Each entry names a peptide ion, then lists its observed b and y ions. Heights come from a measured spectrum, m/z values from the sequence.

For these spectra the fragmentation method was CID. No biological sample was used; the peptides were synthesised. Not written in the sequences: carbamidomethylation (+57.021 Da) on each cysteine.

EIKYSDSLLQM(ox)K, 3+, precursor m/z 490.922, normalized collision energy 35
147.113 = 2 <y1+>, 211.607 = 1 <y3++>, 268.149 = 25 <y4++>, 294.148 = 6 <y2+>, 324.691 = 14 <y5++>, 368.207 = 12 <y6++>, 412.195 = 2 <b7++>, 422.207 = 56 <y3+>, 425.721 = 5 <y7++>, 468.737 = 9 <b8++>,
469.237 = 9 <y8++>, 525.279 = 8 <b9++>, 534.292 = 1 <b4+>, 535.291 = 100 <y4+>, 614.816 = 4 <y10++>, 621.324 = 2 <b5+>, 648.375 = 10 <y5+>, 662.826 = 2 <b11++>, 671.358 = 1 <y11++>, 735.407 = 2 <y6+>,
736.351 = 4 <b6+>, 823.383 = 3 <b7+>, 936.467 = 4 <b8+>, 937.466 = 1 <y8+>

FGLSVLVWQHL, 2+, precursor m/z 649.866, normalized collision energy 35
269.161 = 10 <y2+>, 318.181 = 2 <b3+>, 341.687 = 2 <y5++>, 397.219 = 4 <y3+>, 398.229 = 2 <y6++>, 405.213 = 8 <b4+>, 447.763 = 2 <y7++>, 491.279 = 5 <y8++>, 504.282 = 18 <b5+>, 547.821 = 9 <y9++>,
576.332 = 43 <y10++>, 583.299 = 100 <y4+>, 584.319 = 53 <b10++>, 617.366 = 28 <b6+>, 682.367 = 42 <y5+>, 716.434 = 21 <b7+>, 795.451 = 66 <y6+>, 894.520 = 17 <y7+>, 902.513 = 8 <b8+>, 981.552 = 19 <y8+>,
1030.572 = 6 <b9+>, 1094.636 = 3 <y9+>, 1151.657 = 40 <y10+>, 1167.631 = 2 <b10+>

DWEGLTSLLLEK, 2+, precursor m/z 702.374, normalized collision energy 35
276.155 = 9 <y2+>, 302.114 = 35 <b2+>, 389.239 = 29 <y3+>, 431.156 = 21 <b3+>, 488.178 = 12 <b4+>, 502.324 = 34 <y4+>, 551.821 = 4 <y10++>, 601.262 = 51 <b5+>, 615.408 = 16 <y5+>, 644.861 = 5 <y11++>,
789.341 = 5 <b7+>, 803.487 = 100 <y7+>, 902.425 = 12 <b8+>, 916.571 = 15 <y8+>, 973.593 = 86 <y9+>, 1015.509 = 23 <b9+>, 1102.635 = 64 <y10+>, 1128.594 = 13 <b10+>, 1257.636 = 10 <b11+>

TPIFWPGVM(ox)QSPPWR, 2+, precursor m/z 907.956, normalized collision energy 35
312.192 = 3 <b3+>, 458.251 = 2 <y3+>, 459.260 = 10 <b4+>, 537.263 = 1 <y9++>, 555.304 = 22 <y4+>, 585.790 = 10 <y10++>, 642.336 = 7 <y5+>, 645.340 = 26 <b5+>, 742.392 = 2 <b6+>, 752.364 = 4 <y12++>,
770.394 = 5 <y6+>, 799.414 = 3 <b7+>, 808.906 = 7 <y13++>, 857.432 = 3 <y14++>, 898.482 = 13 <b8+>, 917.430 = 6 <y7+>, 1016.498 = 3 <y8+>, 1045.518 = 4 <b9+>, 1073.520 = 5 <y9+>, 1170.572 = 100 <y10+>,
1173.576 = 5 <b10+>, 1260.608 = 15 <b11+>, 1356.652 = 18 <y11+>, 1357.661 = 16 <b12+>, 1503.720 = 6 <y12+>, 1640.793 = 2 <b14+>

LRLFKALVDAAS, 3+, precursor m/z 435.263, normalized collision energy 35
329.724 = 3 <b5++>, 365.242 = 4 <b6++>, 421.784 = 4 <b7++>, 471.318 = 5 <b8++>, 528.832 = 17 <b9++>, 530.345 = 5 <b4+>, 564.350 = 17 <b10++>, 599.869 = 100 <b11++>, 658.440 = 5 <b5+>

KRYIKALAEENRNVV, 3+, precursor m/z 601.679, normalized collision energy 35
285.203 = 4 <b2+>, 331.198 = 4 <y3+>, 345.227 = 21 <b5++>, 380.745 = 17 <b6++>, 437.287 = 83 <b7++>, 465.736 = 4 <y8++>, 472.806 = 87 <b8++>, 487.299 = 17 <y4+>, 522.278 = 8 <y9++>, 537.327 = 67 <b9++>,
557.796 = 12 <y10++>, 561.351 = 17 <b4+>, 621.844 = 4 <y11++>, 658.870 = 12 <b11++>, 689.446 = 25 <b5+>, 730.384 = 50 <y6+>, 736.920 = 17 <b12++>, 759.917 = 8 <y13++>, 760.483 = 25 <b6+>, 793.942 = 100 <b13++>,
837.968 = 8 <y14++>, 843.476 = 67 <b14++>, 859.427 = 58 <y7+>, 873.567 = 8 <b7+>, 930.464 = 63 <y8+>, 1043.548 = 12 <y9+>, 1114.585 = 8 <y10+>

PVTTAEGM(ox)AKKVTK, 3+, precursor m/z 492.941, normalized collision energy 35
197.128 = 15 <b2+>, 248.160 = 1 <y2+>, 298.176 = 4 <b3+>, 347.229 = 1 <y3+>, 399.224 = 3 <b4+>, 411.249 = 1 <y7++>, 439.760 = 12 <y8++>, 470.261 = 2 <b5+>, 475.324 = 10 <y4+>, 504.281 = 2 <y9++>,
539.800 = 9 <y10++>, 565.797 = 3 <b11++>, 590.324 = 11 <y11++>, 599.304 = 3 <b6+>, 603.419 = 3 <y5+>, 615.332 = 5 <b12++>, 640.848 = 100 <y12++>, 656.325 = 3 <b7+>, 665.855 = 9 <b13++>, 674.456 = 9 <y6+>,
690.382 = 25 <y13++>